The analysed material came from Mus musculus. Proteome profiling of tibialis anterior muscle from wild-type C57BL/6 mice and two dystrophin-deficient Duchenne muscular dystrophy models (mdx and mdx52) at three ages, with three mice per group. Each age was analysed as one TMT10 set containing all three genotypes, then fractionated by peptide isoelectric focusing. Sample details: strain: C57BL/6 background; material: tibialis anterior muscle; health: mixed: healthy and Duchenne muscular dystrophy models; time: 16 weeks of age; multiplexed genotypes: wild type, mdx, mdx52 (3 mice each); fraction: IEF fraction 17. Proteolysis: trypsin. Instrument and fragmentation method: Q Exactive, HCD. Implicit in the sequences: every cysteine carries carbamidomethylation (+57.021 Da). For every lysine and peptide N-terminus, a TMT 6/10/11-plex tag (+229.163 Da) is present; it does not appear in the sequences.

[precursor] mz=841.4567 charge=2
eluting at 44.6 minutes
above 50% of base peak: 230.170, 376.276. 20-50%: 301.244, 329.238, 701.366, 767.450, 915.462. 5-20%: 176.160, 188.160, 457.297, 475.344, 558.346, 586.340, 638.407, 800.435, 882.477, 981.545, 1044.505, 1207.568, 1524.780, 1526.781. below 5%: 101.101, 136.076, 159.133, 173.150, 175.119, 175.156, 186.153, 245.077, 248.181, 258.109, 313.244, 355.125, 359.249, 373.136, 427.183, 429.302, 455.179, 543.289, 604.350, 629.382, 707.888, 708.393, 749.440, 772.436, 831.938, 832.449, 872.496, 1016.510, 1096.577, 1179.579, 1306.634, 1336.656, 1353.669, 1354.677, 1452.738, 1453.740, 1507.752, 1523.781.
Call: VQEDVDEYVK (secure)
Mods: only the fixed ones; Monoisotopic mass: 1680.8976 Da; Precursor error: +0.7 ppm; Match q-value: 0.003; Cleavage: one end was not made by the enzyme; Stretches of unproven order: none
Marked peaks:
136.076: immonium Y
230.170: tag ion
245.077: int(ED)
258.109: int(QE)
301.244: a1
329.238: b1
355.125: int(QED-H2O)
359.249: y1-NH3
373.136: int(QED)
376.276: y1
429.302: a2
457.297: b2
475.344: y2
558.346: a3
586.340: b3
638.407: y3
701.366: b4
749.440: y4-H2O
767.450: y4
772.436: a5
800.435: b5
832.449: prec-H2O++
882.477: y5
915.462: b6
981.545: y6
1016.510: a7
1044.505: b7
1096.577: y7
1179.579: a8
1207.568: b8
1306.634: b9
1336.656: y9-NH3
1353.669: y9
1354.677: y9 M+1